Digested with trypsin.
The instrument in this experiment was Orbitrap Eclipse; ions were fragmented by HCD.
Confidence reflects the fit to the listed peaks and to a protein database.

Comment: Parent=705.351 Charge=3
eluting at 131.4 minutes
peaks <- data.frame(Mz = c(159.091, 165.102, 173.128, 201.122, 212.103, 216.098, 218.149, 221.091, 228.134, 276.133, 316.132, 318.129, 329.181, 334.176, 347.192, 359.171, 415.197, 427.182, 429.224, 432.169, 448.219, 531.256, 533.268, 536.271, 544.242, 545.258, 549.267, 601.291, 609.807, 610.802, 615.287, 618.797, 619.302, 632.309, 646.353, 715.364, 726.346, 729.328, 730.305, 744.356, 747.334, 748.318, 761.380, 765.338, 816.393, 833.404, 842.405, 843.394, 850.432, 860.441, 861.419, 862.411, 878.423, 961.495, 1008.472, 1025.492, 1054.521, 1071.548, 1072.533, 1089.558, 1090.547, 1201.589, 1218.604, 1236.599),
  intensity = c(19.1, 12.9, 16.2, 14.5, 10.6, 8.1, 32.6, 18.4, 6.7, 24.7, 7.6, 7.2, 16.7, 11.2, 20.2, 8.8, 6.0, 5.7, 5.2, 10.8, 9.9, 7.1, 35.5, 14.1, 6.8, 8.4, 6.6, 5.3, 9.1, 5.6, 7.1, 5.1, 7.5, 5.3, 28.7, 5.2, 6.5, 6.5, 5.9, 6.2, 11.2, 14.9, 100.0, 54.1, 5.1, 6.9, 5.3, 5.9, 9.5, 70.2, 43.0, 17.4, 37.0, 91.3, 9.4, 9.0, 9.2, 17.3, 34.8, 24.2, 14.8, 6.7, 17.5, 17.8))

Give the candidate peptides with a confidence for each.
YGINTTDIFQTVDLWEAK
Est. probability: 99%

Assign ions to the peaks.
159.091  imm(W)
201.122  y2-NH3
216.098  NT internal
218.149  y2
221.091  b2
228.134  IN internal
276.133  FQ internal
318.129  TTD internal
329.181  y3-H2O
334.176  b3
347.192  y3
415.197  DLW internal
432.169  NTTD internal
448.219  b4
531.256  b5-H2O
533.268  y4
536.271  y9-H2O^2
544.242  DLWE internal
549.267  b5
609.807  y10-H2O^2
632.309  b6-H2O
646.353  y5
744.356  y6-NH3
747.334  b7-H2O
748.318  b7-NH3
761.380  y6
765.338  b7
850.432  a8
860.441  y7
878.423  b8
961.495  y8
1008.472  b9-NH3
1025.492  b9
1071.548  y9-H2O
1072.533  y9-NH3
1089.558  y9
1218.604  y10-H2O

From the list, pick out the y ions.
y2, y3, y4, y5, y6, y7, y8 and y9.

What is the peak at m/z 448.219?
That's b4 at m/z 448.219, in other words the first 4 residues (YGIN), charge 1+.

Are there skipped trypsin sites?
Zero missed sites.